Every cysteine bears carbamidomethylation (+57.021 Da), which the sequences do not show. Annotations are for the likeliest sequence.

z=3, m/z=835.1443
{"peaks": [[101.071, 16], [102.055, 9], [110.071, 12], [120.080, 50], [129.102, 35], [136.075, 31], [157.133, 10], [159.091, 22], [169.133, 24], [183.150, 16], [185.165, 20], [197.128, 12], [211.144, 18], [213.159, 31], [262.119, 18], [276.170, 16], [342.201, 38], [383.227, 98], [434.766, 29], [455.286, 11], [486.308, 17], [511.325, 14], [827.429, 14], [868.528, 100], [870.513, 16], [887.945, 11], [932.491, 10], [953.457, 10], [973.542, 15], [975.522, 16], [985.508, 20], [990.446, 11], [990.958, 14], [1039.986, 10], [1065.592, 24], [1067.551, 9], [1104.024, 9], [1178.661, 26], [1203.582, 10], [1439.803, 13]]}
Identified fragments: y_4 (383.227), y_5 +K (511.325), y_8 +PLF (868.528), y_8++ (434.766), b_2 +VL (213.159), b_3 +E (342.201), b_4 +L (455.286), b_10 (1065.592), b_11 +I (1178.661), a_2 (185.165), internal PV-CO (169.133), internal LP-CO (183.150), internal PV (197.128), internal LP (211.144), internal FN (262.119), internal FK (276.170), internal PLFK (486.308), imm(E) (102.055), imm(F) (120.080)
Possible identities: {"VLELPIDVEGIFNPVPLFKPPGL": "fairly confident, 90%"}
Elemental formula: C122H191N25O31 | Monoisotopic mass: 2502.4138 Da | Explained intensity: 65% | Bond coverage: 8 of 22 | Observed mass: 2502.411 Da | Order not shown by the fragments: V1-L2, P5-G10, F12-V15, P16-F18, P20-L23

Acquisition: The sample: material: tempeh; extract: SDS lysate, S-Trap tryptic peptides. The peptides result from digestion with trypsin. Instrument: Orbitrap Exploris 480 (fragmentation by HCD).